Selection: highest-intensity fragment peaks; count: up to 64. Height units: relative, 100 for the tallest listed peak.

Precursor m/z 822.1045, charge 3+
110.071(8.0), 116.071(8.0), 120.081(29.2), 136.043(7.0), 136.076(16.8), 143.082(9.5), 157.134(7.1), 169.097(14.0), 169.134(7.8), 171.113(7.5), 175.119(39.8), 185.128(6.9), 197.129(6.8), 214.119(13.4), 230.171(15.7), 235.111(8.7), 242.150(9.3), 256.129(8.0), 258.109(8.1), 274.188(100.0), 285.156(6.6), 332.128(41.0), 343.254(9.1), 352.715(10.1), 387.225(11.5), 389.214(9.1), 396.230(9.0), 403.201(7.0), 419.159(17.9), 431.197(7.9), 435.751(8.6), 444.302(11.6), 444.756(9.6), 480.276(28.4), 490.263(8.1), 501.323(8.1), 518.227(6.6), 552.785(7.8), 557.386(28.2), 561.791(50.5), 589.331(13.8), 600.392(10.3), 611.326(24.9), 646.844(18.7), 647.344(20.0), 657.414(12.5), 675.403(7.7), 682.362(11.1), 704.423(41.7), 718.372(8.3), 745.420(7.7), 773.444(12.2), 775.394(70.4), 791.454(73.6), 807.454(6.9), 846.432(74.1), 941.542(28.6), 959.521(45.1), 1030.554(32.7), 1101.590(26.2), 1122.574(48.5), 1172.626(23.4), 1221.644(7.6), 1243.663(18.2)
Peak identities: internal AA 143.082, internal AI-CO 157.134, internal PA 169.097, internal VA 171.113, y1 175.119, internal AI 185.128, internal AAA 214.119, intact tag 230.171, internal VAA 242.150, internal SPA 256.129, internal AGE 258.109, y2 274.188, internal AAAA 285.156, internal M(ox)SP 332.128, y3 389.214, internal SPAM(diox) 419.159, internal PAM(diox)V 431.197, b2 444.302, y4 490.263, b3 557.386, y5 589.331, b4 704.423, y6 718.372, b5-H2O 773.444, y7 775.394, b5 791.454, y8 846.432, b7-H2O 941.542, y10 1030.554, y11 1101.590, b8 1122.574, y12 1172.626, b9 1221.644, y13 1243.663
Possible sequences:
1) (tmt)-TLLM(ox)SPAM(diox)VAAAAIAGEVTDVR, very likely, 85%
2) none of these, long shot, 15%
Mods: a TMT 6/10/11-plex tag on the N-terminus, oxidation on M4 and dioxidation on M8 | Formula: C102[13C]4H183N26[15N]O35S2 | Calculated monoisotopic mass: 2463.2916 Da | Precursor error: +0.0 ppm | Share of listed intensity explained: 67% | Source protein: 3-isopropylmalate dehydratase large subunit (leuC, Q31LZ1) | Neutral mass: 2463.292 Da

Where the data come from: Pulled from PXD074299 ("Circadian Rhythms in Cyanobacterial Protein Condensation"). The material is from Synechococcus elongatus PCC 7942 = FACHB-805. The proteins had been digested by trypsin. MS/MS on Orbitrap Fusion Lumos, fragmentation by HCD.